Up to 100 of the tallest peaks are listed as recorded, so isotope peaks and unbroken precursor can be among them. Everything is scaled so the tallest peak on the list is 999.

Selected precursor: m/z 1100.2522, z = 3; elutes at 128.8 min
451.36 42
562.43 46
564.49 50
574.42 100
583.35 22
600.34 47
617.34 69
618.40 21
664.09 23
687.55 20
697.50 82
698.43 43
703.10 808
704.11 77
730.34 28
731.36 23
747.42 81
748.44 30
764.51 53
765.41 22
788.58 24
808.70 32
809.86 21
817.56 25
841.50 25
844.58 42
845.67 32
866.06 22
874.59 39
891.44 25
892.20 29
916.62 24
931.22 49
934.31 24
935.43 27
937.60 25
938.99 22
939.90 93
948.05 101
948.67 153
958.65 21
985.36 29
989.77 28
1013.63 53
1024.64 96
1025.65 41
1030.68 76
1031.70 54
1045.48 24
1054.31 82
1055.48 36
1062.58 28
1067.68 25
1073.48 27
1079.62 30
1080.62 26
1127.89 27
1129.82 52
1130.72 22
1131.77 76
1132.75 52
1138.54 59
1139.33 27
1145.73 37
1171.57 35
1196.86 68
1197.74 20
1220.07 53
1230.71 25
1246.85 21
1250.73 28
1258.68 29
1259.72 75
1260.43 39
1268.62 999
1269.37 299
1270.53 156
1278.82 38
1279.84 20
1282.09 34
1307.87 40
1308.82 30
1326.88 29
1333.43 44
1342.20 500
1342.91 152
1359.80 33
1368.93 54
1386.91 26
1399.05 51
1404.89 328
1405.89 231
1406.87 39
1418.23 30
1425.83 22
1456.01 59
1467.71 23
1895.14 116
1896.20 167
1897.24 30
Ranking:
- NFQNIFPPSATLHLSNIPPSVSEEDLK(tmtpro) - 99%
Chemical formula: C143[13C]7H233N35[15N]2O46 | Calculated mass: 3297.7206 Da | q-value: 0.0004 | Protein: Polypyrimidine tract-binding protein 1 (PTBP1, P26599) | Protein positions: 471-497 | Residues the ladder does not order: N1-I5, A10-L12, L14-I17, P19-V21, E24-D25
Fragment assignments: 451.36: y1 +K(tmtpro); 564.49: y2 +L; 808.70: y4 +ED; 937.60: y5 +E; 1024.64: y6 +S; 1307.87: y9 +PSV; 1404.89: y10 +P; 703.10: y10^2; 916.62: y14^2; 985.36: y15^2 +H; 1127.89: y18^2 +ATL; 1268.62: y21^2 +PPS; 1342.20: y22^2 +F; 617.34: b5; 764.51: b6 +F; 958.65: b8 +PP; 1467.71: b13; 1895.14: b17; 948.05: b17^2; 1386.91: y10-18; 747.42: b6-17; 939.90: b17-17^2; 618.40: b5 isotope; 748.44: b6-17 isotope; 765.41: b6 isotope; 809.86: y4 isotope; 1025.65: y6 isotope; 1308.82: y9 isotope; 1405.89: y10 isotope; 1896.20: b17 isotope

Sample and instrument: Sample organism: Homo sapiens. Human cancer cells treated with alkynylated stereoprobes; labelled proteins enriched and analysed by multiplexed chemoproteomic LC-MS/MS on Orbitrap Fusion/Eclipse. The sample: strain: Ramos; material: cells. Digestion: trypsin. The method of fragmentation was CID. MS2 resolution: low (0.5 m/z tolerance).